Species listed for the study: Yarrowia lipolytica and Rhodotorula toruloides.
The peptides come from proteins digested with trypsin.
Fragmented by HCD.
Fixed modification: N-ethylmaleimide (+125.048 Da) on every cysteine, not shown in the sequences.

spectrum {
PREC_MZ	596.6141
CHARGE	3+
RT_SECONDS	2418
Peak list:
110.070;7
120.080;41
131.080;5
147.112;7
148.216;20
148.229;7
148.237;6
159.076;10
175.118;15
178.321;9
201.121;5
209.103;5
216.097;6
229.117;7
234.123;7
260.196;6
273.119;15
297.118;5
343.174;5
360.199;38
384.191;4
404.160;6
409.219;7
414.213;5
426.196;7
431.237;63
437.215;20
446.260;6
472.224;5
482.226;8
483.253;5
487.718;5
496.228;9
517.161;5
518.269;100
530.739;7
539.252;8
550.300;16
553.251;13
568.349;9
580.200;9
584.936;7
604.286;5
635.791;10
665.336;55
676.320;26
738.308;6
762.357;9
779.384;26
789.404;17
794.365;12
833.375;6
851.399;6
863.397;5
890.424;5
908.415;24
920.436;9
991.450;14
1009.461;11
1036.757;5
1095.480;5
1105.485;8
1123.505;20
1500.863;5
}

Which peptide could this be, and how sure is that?
1) LDAHIDEGGTNFSAGQR [0.99]

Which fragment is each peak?
518.27 = y5, 431.24 = y4, 665.34 = b6, 120.08 = F immonium, 360.20 = y3, 676.32 = y13++, 779.38 = y7, 908.42 = b9, 437.22 = b4, 1123.51 = b11, 550.30 = b5, 273.12 = GTN internal, 175.12 = y1, 991.45 = b10-H2O, 553.25 = b11-H2O++, 794.37 = b7, 1009.46 = b10, 635.79 = b12++, 159.08 = GT internal, 920.44 = y9-NH3, 762.36 = y7-NH3, 496.23 = b10-H2O++, 1105.49 = b11-H2O, 110.07 = H immonium, 229.12 = b2, 409.22 = a4, 426.20 = b8++, 216.10 = TN internal, 851.40 = b8, 833.38 = b8-H2O, 209.10 = AH internal, 414.21 = y4-NH3, 131.08 = GT-CO internal, 201.12 = a2, 343.17 = y3-NH3, 863.40 = y8-NH3